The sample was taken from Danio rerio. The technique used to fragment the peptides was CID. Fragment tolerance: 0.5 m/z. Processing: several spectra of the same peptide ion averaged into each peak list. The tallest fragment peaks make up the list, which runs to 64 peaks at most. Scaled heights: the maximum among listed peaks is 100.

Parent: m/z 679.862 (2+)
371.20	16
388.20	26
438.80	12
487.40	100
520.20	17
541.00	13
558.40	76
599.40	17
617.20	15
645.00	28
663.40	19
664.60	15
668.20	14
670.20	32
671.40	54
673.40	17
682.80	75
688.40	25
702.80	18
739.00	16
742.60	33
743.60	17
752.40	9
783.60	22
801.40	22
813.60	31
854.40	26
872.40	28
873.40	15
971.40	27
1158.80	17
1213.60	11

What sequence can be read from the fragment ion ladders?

In neutral form, the 2+ precursor at m/z 679.862 has a mass of 1357.709 Da.

y series, reading in from the C-terminus, initial value water plus a proton (19.018):
y(n) 388.20: +369.18 = residues left unassigned
y(n) 487.40: +99.20 = V
y(n) 558.40: +71.00 = A
y(n) 742.60: +184.20 = possibly A + L/I, or P + S (order not shown)
y(n) 813.60: +71.00 = A
y(n) 1158.80: +345.20 = residues left unassigned
Delta mass, final y ion to intact peptide (MH+): 199.92 = possibly A + E, or C + P, or L/I + S, or T + V (order not shown)

The b ladder begins at 1.007 (a proton) and is read from the N-terminus:
b(n) 617.20: +616.19 = residues left unassigned
b(n) 688.40: +71.20 = A
b(n) 801.40: +113.00 = L/I
b(n) 872.40: +71.00 = A
b(n) 971.40: +99.00 = V
The whole peptide (MH+ - H2O) lies 369.31 above the last b ion, matching residues left unassigned

Sequence with mass gaps: <gap 199.92><gap 345.20>AALAV<gap 369.18>. Any L could be I.

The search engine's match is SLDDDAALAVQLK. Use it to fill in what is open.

199.92: SL, 200.116 by calculation
345.20: DDD, 345.081 by calculation
369.18: QLK, 369.238 by calculation
The peptide's calculated mass is 1357.709 Da.

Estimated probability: 0.99
Peak annotations:
y3-NH3	371.20
y3	388.20
y4	487.40
y5	558.40
b6-H2O	599.40
b6	617.20
b7	688.40
y7	742.60
y7+i	743.60
b8	801.40
y8	813.60
b9-H2O	854.40
b9	872.40
b9+i	873.40
b10	971.40
y11	1158.80